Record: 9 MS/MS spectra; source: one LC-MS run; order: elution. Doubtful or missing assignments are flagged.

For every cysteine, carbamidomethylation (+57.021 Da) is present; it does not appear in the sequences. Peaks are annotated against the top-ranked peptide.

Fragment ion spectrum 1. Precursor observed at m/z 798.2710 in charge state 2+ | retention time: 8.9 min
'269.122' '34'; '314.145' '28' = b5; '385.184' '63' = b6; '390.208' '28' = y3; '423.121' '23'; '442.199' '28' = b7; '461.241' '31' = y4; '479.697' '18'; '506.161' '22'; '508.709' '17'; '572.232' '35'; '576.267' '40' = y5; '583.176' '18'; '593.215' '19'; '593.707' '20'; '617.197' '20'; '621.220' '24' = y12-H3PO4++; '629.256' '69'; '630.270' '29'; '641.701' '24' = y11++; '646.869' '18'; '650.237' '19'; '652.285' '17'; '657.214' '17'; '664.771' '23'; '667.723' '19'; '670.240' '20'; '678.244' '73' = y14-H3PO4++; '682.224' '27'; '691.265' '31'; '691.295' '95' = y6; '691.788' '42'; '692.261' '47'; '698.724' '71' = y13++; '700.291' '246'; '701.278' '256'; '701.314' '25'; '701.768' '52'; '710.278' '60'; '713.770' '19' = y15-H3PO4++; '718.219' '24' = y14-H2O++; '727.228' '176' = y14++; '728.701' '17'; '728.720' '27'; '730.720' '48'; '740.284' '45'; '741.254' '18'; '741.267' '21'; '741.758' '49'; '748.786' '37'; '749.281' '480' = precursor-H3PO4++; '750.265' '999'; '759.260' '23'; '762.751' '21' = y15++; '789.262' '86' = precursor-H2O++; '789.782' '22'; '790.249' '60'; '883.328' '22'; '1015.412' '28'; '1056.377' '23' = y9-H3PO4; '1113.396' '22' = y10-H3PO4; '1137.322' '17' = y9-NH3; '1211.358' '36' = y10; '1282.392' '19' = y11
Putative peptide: AAGGGAGS(+79.97)S(+79.97)EDDAQSR 99%
Calculated mass: 1594.5298 Da | From protein: Golgi phosphoprotein 3 (GOLPH3, Q9H4A6)

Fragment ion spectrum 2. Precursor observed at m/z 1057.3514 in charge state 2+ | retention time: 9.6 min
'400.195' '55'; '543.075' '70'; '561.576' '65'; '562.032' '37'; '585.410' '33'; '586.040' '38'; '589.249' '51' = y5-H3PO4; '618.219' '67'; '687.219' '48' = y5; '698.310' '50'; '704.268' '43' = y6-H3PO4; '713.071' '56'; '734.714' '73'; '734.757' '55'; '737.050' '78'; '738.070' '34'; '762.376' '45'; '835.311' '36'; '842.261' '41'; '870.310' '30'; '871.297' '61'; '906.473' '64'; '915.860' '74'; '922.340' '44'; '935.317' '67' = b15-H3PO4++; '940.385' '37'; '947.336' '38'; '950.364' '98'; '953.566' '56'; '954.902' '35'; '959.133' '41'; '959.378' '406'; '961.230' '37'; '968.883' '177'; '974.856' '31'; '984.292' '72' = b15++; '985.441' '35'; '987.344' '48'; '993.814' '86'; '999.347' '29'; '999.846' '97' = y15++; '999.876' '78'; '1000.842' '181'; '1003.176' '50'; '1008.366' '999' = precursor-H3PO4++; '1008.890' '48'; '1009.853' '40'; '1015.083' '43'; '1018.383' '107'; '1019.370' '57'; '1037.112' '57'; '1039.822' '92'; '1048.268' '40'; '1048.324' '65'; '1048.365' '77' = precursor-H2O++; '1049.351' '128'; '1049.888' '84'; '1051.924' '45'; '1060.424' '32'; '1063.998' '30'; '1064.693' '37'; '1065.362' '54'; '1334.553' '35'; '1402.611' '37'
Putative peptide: DREDS(+79.97)PERCSDS(+79.97)DEEK 55%; or DREDSPERCS(+79.97)DS(+79.97)DEEK 35%
From protein: Clathrin interactor 1 (CLINT1, Q14677)

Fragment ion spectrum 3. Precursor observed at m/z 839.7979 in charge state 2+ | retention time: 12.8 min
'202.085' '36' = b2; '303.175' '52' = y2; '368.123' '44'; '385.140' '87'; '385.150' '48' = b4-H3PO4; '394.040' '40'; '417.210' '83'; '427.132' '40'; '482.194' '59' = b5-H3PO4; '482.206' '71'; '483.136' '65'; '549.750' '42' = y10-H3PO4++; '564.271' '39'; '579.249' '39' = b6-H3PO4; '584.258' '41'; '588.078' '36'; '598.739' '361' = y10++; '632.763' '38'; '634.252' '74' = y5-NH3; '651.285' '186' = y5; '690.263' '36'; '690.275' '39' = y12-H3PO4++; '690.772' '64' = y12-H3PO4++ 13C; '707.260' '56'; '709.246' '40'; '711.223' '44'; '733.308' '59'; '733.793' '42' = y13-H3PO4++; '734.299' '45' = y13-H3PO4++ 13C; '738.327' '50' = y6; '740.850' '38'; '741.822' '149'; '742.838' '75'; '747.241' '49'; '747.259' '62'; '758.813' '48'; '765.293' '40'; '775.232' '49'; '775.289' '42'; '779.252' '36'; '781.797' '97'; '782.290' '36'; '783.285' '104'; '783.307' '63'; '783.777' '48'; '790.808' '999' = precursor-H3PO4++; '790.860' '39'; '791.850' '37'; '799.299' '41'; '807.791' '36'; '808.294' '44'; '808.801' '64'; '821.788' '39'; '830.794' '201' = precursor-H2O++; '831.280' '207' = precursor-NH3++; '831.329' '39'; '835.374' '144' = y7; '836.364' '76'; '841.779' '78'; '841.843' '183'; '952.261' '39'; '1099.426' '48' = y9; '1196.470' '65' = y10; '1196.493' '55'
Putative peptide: NSNS(+79.97)PPS(+79.97)PSSM(+15.99)NQR 95%
Calculated mass: 1677.5855 Da | From protein: Interferon regulatory factor 2-binding protein 2 (IRF2BP2, Q7Z5L9)

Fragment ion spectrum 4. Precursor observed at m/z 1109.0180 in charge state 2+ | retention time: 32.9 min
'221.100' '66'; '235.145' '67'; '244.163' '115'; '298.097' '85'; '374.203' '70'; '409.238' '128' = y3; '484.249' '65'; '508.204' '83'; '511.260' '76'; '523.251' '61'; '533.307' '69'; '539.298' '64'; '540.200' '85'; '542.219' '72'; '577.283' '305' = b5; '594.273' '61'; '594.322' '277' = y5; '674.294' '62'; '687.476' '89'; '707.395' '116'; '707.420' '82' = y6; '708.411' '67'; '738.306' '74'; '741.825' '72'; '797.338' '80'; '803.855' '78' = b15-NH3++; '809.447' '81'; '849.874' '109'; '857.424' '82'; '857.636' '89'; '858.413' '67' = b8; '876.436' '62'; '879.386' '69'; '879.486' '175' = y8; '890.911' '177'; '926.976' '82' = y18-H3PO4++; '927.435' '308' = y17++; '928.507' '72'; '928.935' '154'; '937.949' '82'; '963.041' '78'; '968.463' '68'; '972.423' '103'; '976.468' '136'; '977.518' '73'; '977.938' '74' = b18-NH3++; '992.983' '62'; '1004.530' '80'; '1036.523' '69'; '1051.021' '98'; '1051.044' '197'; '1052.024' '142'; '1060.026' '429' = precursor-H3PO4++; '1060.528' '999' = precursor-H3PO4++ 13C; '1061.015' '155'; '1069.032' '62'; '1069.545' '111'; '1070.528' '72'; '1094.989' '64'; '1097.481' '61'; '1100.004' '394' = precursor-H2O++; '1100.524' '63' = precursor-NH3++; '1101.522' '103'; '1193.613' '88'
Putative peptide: EHPGRPPSS(+79.97)PTDATIGQYVK 75%; or EHPGRPPSSPT(+79.97)DATIGQYVK 5%; or EHPGRPPS(+79.97)SPTDATIGQYVK 5%
From protein: KN motif and ankyrin repeat domain-containing protein 4 (KANK4, Q5T7N3)

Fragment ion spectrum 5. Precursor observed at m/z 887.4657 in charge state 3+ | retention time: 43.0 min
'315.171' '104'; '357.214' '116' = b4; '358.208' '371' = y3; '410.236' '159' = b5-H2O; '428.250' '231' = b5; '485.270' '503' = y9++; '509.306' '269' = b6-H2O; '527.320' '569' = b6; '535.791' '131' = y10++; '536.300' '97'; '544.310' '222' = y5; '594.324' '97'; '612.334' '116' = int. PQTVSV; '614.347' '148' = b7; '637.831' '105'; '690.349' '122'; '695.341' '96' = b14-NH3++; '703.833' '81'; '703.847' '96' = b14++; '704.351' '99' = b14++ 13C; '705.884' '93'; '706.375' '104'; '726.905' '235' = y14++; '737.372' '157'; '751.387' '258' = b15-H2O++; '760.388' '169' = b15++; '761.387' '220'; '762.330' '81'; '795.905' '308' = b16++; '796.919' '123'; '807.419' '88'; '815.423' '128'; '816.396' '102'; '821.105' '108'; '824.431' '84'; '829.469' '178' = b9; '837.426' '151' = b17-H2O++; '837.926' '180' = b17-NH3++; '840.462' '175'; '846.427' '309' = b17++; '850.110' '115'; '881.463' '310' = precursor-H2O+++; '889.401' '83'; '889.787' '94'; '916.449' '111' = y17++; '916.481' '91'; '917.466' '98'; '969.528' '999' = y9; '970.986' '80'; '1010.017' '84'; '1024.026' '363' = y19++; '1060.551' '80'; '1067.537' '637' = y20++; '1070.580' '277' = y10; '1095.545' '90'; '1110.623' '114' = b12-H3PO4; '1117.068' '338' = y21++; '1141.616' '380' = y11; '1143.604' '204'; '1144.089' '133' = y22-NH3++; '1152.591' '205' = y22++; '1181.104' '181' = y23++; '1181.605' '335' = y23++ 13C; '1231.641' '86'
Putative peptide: LSVGAVSSKPTT(+79.97)PTIATPQTVSVPNK 60%; or LSVGAVSSKPT(+79.97)TPTIATPQTVSVPNK 35%
From protein: Transcription initiation factor TFIID subunit 9B (TAF9B, Q9HBM6)

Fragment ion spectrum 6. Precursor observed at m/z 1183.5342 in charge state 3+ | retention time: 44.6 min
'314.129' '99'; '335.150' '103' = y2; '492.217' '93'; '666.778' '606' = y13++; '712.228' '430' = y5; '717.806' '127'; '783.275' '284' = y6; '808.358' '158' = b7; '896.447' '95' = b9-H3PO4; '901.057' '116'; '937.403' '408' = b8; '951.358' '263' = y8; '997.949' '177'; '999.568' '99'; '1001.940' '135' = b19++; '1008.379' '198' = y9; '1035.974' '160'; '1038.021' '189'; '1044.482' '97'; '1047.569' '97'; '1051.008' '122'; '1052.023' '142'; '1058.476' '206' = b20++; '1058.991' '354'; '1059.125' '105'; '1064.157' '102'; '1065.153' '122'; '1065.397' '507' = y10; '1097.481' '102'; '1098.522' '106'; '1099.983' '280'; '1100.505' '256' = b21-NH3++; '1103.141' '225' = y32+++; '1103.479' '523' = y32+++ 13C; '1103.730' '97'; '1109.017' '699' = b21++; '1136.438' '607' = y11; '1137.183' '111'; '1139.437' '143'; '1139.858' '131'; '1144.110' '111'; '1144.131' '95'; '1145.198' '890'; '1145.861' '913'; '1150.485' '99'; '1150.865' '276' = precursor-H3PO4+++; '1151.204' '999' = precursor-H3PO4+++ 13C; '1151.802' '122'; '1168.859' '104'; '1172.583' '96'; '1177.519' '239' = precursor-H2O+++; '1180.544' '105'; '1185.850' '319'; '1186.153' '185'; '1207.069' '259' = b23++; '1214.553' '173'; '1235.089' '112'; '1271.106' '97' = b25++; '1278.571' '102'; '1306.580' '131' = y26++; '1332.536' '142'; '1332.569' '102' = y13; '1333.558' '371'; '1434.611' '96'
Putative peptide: LQLGTS(+79.97)QEGQGQTASHGELLTPVAGGPAAGCCCR 50%; or LQLGT(+79.97)SQEGQGQTASHGELLTPVAGGPAAGCCCR 35%
From protein: Calcium/calmodulin-dependent protein kinase type 1 (CAMK1, Q14012)

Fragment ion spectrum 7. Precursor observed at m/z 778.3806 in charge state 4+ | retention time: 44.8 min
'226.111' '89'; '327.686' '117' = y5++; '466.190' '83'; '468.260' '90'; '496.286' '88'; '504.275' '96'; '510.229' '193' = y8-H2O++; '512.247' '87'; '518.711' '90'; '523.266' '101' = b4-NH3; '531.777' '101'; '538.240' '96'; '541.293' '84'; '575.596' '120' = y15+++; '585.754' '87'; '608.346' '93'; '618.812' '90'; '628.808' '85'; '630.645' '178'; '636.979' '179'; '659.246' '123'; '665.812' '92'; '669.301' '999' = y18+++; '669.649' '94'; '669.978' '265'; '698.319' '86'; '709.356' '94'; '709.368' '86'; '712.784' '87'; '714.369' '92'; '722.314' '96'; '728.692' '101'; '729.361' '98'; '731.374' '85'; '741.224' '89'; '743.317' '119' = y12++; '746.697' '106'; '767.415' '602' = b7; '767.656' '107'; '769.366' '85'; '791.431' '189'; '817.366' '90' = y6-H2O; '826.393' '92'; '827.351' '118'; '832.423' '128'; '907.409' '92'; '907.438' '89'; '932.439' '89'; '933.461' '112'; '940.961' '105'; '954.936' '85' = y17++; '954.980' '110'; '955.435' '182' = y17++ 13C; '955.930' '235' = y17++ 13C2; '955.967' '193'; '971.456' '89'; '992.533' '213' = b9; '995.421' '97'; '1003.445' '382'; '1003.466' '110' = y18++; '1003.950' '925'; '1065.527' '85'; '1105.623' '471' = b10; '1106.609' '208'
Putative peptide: KWPQGAVPQLPPSAPATSEMTTT(+79.97)PERPR 25%; or KWPQGAVPQLPPSAPATS(+79.97)EMTTTPERPR 20%; or KWPQGAVPQLPPS(+79.97)APATSEMTTTPERPR 20%; or KWPQGAVPQLPPSAPAT(+79.97)SEMTTTPERPR 10%; or something unlisted 25%

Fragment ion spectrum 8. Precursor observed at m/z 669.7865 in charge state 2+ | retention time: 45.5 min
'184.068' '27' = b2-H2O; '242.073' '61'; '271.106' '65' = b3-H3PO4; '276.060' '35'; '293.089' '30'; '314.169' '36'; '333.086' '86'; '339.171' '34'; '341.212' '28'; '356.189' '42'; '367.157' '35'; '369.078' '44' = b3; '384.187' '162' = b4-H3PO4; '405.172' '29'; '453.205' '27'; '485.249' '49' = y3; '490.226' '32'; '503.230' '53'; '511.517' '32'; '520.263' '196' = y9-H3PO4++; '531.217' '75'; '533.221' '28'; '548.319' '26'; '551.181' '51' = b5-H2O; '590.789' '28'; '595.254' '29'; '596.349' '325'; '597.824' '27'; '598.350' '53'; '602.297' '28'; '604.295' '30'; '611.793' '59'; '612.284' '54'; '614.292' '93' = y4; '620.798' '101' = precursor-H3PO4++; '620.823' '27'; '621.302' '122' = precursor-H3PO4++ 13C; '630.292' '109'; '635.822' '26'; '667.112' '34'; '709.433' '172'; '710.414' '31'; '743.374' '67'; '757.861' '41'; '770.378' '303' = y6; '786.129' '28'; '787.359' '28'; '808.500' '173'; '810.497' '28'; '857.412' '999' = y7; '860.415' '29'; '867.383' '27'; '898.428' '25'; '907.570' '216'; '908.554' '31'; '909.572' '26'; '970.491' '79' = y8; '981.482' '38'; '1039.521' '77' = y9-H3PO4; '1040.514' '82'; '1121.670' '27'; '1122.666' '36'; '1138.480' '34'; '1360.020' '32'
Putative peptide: SNS(+79.97)ISVGEFYR 85%; or S(+79.97)NSISVGEFYR 15%
Calculated mass: 1337.5653 Da | From protein: Leucine-rich repeat serine/threonine-protein kinase 2 (LRRK2, Q5S007)

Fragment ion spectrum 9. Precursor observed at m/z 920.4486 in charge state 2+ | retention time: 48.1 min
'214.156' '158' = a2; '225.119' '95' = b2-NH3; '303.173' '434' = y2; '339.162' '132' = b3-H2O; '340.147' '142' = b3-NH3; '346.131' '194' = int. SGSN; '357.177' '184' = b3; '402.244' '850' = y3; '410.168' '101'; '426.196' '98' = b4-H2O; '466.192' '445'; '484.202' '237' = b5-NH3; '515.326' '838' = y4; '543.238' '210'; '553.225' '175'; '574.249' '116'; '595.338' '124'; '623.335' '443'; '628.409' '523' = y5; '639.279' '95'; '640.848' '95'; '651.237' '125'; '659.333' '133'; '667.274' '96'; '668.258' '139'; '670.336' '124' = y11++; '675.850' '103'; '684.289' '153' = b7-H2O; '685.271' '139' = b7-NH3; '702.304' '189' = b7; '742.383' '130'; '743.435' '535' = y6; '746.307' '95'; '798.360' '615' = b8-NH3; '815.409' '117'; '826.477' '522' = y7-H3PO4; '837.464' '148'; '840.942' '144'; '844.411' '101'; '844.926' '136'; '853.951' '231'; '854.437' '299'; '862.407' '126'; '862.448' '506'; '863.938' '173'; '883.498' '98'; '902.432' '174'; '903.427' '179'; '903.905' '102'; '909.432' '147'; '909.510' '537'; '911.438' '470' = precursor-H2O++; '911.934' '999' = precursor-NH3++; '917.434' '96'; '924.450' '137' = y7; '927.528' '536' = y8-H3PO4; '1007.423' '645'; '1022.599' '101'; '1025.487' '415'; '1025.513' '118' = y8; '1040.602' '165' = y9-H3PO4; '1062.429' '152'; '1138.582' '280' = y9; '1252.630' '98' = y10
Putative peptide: QIDSGSNLTT(+79.97)DLIVQR 99%
Calculated mass: 1838.8775 Da | From protein: Ethanolamine-phosphate cytidylyltransferase (PCYT2, Q99447)

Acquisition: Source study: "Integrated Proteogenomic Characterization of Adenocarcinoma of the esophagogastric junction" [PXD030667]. Sample origin: Homo sapiens. Enzyme: trypsin. MS used: autoflex.